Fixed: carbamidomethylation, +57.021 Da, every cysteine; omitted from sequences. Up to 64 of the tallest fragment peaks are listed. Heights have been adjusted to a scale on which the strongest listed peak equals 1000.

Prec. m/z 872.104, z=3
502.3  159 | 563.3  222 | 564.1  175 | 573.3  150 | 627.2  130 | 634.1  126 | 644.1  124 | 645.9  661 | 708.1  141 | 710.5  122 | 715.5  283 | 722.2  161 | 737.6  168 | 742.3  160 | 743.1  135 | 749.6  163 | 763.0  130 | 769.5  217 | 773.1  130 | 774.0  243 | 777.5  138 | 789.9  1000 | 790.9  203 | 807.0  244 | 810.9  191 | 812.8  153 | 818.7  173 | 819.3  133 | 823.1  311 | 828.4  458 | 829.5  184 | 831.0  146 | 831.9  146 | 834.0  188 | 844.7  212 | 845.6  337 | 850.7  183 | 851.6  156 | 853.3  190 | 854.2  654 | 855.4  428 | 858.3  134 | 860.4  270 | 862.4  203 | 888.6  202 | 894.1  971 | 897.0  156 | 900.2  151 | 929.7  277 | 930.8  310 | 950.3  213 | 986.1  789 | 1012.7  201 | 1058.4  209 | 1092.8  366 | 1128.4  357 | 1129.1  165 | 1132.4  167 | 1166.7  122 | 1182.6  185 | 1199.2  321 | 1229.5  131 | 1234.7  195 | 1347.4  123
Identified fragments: y6 at 502.3 | y7 at 573.3 | y9 at 715.5 | y16(2+) at 749.6 | y10 at 828.4 | y10 iso1 at 829.5 | b8 at 888.6 | b16(2+) at 894.1 | b18(2+) at 986.1 | b21(2+) at 1092.8 | b22(2+) at 1128.4 | b24(2+) at 1199.2 | b25(2+) or y25-H2O(2+) at 1234.7 | b12 at 1347.4
Sequence: QFDLLGDVDNDDPTQLLAAAAAAAAK
Match confidence: 90%
PTMs: none
Theoretical neutral mass: 2613.2922 Da
Cleavages seen: 11 of 25
Observed mass: 2613.290 Da
Cleavage: one end was not made by the enzyme
Residues the ladder does not order: Q1-V8, D9-N10, P13-L16, A25-K26

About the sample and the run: Peptides were produced with trypsin as the protease. MS2 fragmentation method: CID. MS2 resolution: low (0.5 m/z tolerance).